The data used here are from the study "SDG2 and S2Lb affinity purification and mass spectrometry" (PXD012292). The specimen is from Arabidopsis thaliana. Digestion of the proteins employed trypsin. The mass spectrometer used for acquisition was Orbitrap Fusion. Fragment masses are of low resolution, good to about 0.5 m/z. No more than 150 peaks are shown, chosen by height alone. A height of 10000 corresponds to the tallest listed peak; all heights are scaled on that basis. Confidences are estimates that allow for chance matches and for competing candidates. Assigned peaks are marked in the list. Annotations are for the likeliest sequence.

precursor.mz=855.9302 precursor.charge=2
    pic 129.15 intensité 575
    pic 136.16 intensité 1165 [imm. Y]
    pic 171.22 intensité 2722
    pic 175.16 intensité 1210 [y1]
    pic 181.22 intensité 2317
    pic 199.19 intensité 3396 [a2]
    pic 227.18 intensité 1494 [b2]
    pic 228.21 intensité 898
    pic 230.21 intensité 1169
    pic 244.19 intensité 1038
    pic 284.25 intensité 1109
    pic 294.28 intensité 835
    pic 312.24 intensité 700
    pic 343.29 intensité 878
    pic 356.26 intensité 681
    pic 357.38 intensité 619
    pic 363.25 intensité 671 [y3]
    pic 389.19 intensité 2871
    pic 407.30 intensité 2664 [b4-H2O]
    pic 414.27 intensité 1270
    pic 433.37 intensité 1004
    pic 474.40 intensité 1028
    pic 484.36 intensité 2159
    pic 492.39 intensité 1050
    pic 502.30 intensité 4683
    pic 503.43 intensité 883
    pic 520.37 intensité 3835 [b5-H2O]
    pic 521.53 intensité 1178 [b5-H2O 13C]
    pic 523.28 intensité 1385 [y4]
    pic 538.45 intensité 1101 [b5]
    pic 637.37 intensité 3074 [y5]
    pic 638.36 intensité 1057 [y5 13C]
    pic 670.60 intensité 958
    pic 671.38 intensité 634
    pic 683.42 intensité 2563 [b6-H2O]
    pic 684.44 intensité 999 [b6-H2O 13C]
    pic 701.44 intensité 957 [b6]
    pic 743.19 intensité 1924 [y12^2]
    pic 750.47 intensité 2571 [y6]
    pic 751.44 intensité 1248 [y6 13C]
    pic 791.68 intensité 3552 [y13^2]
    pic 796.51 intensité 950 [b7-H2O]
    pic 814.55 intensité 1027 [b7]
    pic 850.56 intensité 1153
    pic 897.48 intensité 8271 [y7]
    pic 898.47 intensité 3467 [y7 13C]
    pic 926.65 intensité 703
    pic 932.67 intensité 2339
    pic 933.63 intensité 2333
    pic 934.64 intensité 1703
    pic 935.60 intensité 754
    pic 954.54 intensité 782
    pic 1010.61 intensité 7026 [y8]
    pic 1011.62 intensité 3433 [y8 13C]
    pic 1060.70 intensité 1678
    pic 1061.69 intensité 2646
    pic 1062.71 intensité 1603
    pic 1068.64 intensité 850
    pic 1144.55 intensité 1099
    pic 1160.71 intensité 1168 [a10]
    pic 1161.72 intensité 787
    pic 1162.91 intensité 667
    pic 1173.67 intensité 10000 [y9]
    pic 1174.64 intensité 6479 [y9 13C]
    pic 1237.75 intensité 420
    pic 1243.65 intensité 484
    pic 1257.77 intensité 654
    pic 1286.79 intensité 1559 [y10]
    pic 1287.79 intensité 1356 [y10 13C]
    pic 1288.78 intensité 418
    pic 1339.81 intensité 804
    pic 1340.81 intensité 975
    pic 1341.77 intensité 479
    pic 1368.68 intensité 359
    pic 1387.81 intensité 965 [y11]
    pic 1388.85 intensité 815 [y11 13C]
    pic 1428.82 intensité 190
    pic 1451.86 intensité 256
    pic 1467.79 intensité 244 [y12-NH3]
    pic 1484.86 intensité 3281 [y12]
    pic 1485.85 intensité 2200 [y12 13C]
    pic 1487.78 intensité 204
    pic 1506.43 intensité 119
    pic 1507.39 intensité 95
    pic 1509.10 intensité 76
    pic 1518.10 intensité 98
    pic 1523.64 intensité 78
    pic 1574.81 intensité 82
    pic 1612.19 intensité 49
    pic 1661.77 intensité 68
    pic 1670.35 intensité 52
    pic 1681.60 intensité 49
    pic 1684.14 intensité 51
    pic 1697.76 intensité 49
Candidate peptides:
1. EPPTLYIFINC[Carbamidomethyl]STR, 99%
Modified residues: carbamidomethylation on C11
Molecular formula: C77H119N19O23S
Theoretical neutral mass: 1709.8447 Da
Precursor error: +0.7 ppm
Explained intensity: 61%
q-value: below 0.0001
Order taken from the database: S12-T13